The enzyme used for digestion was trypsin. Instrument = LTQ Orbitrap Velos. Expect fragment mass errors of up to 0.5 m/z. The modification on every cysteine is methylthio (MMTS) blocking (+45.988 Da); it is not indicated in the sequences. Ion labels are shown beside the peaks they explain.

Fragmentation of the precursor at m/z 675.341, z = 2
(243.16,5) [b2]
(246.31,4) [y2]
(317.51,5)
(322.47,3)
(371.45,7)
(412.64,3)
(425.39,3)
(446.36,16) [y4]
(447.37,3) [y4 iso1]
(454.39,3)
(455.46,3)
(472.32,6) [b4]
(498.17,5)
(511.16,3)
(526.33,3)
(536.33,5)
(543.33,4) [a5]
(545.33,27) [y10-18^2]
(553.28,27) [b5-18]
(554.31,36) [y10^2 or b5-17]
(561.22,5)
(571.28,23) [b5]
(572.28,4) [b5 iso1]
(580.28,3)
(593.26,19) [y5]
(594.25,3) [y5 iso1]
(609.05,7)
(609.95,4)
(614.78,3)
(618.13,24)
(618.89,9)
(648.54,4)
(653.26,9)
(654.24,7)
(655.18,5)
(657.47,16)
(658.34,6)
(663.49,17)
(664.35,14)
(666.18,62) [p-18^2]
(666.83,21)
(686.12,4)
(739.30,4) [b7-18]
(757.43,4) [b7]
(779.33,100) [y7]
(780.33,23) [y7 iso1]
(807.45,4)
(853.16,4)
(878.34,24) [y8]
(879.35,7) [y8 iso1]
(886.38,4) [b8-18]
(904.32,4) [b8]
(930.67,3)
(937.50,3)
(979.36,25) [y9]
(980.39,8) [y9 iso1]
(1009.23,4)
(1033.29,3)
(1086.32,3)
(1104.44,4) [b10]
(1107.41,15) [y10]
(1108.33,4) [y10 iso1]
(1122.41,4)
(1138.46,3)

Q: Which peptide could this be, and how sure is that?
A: LEQTVDAFEAAR
How sure: 0.99

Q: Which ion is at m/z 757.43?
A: Ion: b7. m/z: 757.43. Corresponds to the first 7 residues (LEQTVDA), charge 1+.

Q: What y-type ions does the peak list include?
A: y2, y4, y5, y7, y8, y9 and y10.

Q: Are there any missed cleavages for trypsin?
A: No, none.

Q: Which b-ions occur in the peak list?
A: b2, b4, b5, b7, b8 and b10.